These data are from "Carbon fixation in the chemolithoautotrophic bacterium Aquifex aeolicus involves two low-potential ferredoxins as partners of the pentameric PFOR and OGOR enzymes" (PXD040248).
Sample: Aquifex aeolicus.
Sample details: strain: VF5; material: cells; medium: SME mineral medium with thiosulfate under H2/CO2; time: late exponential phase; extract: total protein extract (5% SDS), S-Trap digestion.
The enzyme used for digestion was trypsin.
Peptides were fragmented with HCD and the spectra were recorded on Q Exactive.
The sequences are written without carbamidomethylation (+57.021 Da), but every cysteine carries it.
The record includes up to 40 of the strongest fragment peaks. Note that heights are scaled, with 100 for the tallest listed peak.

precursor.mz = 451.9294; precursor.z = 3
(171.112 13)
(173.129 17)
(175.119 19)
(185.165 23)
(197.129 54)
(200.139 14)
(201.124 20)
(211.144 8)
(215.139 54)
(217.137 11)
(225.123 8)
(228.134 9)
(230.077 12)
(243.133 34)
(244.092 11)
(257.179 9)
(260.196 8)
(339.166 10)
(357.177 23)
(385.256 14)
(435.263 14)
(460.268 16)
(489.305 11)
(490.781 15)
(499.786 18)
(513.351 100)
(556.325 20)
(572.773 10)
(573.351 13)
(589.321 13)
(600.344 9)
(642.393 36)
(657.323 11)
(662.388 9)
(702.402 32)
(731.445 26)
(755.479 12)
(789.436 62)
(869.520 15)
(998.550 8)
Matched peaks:
200.14 y3-NH3++
211.14 PI internal
215.14 a2
225.12 b2-H2O
228.13 NL internal
243.13 b2
244.09 EN internal
257.18 y4++
339.17 LEN-H2O internal
357.18 LEN internal
435.26 y7++
490.78 y8-H2O++
499.79 y8++
513.35 y4
556.33 y9++
642.39 y5
755.48 y6
869.52 y7
998.55 y8
Shortlist: {"EILENLEPIRK": "high"}
Modifications: none | Matched intensity: 51% | Residues whose order the peaks leave open: E1-I2, P8-K11